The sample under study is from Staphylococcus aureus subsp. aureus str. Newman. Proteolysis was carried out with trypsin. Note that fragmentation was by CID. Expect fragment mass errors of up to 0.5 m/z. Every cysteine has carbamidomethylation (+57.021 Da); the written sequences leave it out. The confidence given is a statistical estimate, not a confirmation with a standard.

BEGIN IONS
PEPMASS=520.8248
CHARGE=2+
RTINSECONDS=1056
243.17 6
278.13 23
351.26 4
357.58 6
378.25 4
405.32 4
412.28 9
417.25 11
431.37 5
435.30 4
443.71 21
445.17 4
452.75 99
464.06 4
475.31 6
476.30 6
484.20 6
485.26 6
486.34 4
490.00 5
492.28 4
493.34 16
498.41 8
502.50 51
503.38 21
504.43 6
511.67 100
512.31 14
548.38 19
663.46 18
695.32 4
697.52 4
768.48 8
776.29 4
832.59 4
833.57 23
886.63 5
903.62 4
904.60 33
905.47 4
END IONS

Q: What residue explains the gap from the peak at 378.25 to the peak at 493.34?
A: The residue mass of aspartate (D) is 115.03, which matches the gap of 115.09.

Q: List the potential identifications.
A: K(+8)AGIDINR(+10)K(+8)
Match confidence: 0.99

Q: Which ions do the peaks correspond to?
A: {"y3": 435.30, "y4": 548.38, "y5": 663.46, "y7": 833.57, "y8": 904.60, "y8++": 452.75, "b4": 378.25, "b5": 493.34, "b5-H2O": 475.31, "b5-NH3": 476.30, "y3-H2O or y7++": 417.25, "b8++ or y8-H2O++": 443.71, "parent-H2O++": 511.67, "y8 13C": 905.47}

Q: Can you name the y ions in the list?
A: y3, y4, y5, y7 and y8.

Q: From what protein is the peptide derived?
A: Large ribosomal subunit protein bL20 (rplT, A6QHL2), residues 85 to 93.

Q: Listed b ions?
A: b4 and b5.

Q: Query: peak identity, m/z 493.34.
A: m/z 493.34, ion b5, the first 5 residues (KAGID), charge 1+.